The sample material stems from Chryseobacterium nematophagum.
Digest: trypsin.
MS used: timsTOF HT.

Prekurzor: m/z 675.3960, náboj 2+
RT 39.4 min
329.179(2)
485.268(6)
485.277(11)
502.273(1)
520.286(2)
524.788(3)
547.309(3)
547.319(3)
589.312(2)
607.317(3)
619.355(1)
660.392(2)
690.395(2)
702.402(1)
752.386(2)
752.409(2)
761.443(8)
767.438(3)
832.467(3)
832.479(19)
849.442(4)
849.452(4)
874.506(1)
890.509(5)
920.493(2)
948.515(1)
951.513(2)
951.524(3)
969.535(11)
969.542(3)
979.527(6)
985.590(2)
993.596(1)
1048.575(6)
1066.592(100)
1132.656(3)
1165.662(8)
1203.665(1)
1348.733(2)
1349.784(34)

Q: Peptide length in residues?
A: 13 residues in total.

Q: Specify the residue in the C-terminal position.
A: Lysine (K).

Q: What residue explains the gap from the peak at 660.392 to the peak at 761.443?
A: The gap is 101.051, which matches threonine (T), residue mass 101.048.

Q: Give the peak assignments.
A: 547.309 y(5), 660.392 y(6), 761.443 y(7), 832.479 y(8), 969.535 y(9), 485.268 y(9)^2, 1066.592 y(10), 1165.662 y(11), 690.395 b(7), 890.509 b(9), 1203.665 b(12), 329.179 y(3)-H2O, 951.524 y(9)-H2O, 1048.575 y(10)-H2O, 524.788 y(10)-H2O^2, 985.590 b(10)-H2O, 1349.784 parent, 520.286 internal PHATL, 607.317 internal PHATLS

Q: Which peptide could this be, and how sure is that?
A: LAVPHATLSIEAK, probability 99%

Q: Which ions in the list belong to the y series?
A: y5, y6, y7, y8, y9, y10 and y11.